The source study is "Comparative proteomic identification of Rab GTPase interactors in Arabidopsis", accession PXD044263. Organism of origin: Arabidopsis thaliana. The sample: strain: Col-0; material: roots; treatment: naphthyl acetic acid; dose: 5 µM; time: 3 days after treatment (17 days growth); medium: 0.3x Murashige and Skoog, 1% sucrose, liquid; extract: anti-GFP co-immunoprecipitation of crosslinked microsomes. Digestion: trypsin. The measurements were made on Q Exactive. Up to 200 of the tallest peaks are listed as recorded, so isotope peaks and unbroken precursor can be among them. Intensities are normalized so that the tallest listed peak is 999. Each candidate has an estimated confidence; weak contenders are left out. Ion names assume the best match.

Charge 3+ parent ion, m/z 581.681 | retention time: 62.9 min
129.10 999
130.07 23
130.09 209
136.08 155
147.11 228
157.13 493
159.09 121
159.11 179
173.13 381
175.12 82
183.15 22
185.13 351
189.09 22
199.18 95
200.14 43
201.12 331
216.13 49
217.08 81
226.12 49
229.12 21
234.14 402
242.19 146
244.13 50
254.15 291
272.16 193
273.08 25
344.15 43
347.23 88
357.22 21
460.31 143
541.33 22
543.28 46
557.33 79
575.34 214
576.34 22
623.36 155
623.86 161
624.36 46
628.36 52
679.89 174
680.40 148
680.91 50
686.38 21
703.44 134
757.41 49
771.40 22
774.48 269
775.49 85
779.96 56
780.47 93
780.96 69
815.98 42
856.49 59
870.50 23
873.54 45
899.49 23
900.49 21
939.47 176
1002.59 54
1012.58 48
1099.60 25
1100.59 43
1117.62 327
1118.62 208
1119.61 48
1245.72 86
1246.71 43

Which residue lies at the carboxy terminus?
Lysine, written K.

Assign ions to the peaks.
mz,ion
129.10,y1-H2O
157.13,a2
234.14,y2
173.13,internal SL-CO
185.13,b2
201.12,internal SL
1117.62,y10
254.15,b3-H2O
774.48,y7
147.11,y1
575.34,y5
130.09,y1-NH3
1118.62,y10 isotope
272.16,b3
679.89,y12²⁺
623.86,y11²⁺ isotope
623.36,y11²⁺
680.40,y12²⁺ isotope
242.19,internal LK
460.31,y4
703.44,y6
780.47,y14²⁺ isotope
347.23,y3
1245.72,y11
775.49,y7 isotope
557.33,y5-H2O
779.96,y14²⁺
1002.59,y9
244.13,internal KD
680.91,y12²⁺ 2nd isotope
216.13,y2-H2O
624.36,y11²⁺ 2nd isotope
873.54,y8
200.14,internal AK
344.15,internal DEV
1100.59,y10-NH3
1099.60,y10-H2O
870.50,b8
576.34,y5 isotope
229.12,internal EV
357.22,internal LKD

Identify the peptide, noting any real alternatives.
LASLLKDEVAKDLLSK
P(correct): 0.99

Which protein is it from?
DnaJ homolog subfamily C GRV2 (GRV2, F4IVL6), residues 1841 to 1856 (shared; other genes: 4).

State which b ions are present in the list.
b2, b3 and b8.

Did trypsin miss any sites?
2: after K6 and K11.